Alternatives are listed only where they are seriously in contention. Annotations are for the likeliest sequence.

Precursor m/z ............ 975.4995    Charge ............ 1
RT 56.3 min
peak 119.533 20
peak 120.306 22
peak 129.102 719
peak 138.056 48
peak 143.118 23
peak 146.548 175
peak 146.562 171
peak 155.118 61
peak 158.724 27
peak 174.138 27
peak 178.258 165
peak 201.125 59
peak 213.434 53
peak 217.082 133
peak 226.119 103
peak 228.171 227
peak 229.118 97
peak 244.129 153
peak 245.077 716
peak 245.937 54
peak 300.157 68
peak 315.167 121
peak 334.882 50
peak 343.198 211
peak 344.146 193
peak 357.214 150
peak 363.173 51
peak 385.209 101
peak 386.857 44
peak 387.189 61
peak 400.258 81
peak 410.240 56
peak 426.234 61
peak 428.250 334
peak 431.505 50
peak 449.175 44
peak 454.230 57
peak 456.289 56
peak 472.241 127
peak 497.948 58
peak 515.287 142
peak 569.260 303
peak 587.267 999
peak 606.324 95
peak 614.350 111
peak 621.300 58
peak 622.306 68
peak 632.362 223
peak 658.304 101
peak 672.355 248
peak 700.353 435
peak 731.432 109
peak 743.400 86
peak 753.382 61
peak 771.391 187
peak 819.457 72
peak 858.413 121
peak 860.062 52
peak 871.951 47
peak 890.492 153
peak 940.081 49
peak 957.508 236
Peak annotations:
- 632.362: y6
- 731.432: y7 +V
- 245.077: b2 +DE
- 344.146: b3 +V
- 472.241: b4 +K
- 587.267: b5 +D
- 700.353: b6 +L
- 771.391: b7 +A
- 614.350: y6-H2O
- 454.230: b4-H2O
- 569.260: b5-H2O
- 753.382: b7-H2O
- 217.082: a2
- 672.355: a6
- 743.400: a7
- 201.125: int(EV-CO)
- 228.171: int(VK)
- 229.118: int(EV)
- 244.129: int(KD)
- 300.157: int(DLA)
- 343.198: int(VKD)
- 357.214: int(EVK)
- 387.189: int(DLAS)
- 428.250: int(KDLA)
Interpretation: DEVKDLASV
Match confidence: high
Modified residues: none
Theoretical neutral mass: 974.4920 Da
Precursor error: +0.2 ppm
Intensity explained: 60%
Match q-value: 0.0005
From protein: Probable ATP-dependent RNA helicase DDX27 (DDX27, Q96GQ7)
Residues: 376-384
Precursor neutral mass: 974.492 Da
Order taken from the database: D1-E2, S8-V9

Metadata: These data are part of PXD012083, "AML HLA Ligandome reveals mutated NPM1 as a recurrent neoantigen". The sample comes from Homo sapiens. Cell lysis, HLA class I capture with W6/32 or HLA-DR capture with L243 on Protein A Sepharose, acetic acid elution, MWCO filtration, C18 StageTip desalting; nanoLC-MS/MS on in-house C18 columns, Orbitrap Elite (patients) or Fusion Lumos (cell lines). The sample: clinical group: acute myeloid leukemia; extract: HLA-bound peptides (immunoprecipitation). These are peptides measured without any protease digest. Frag. method: HCD.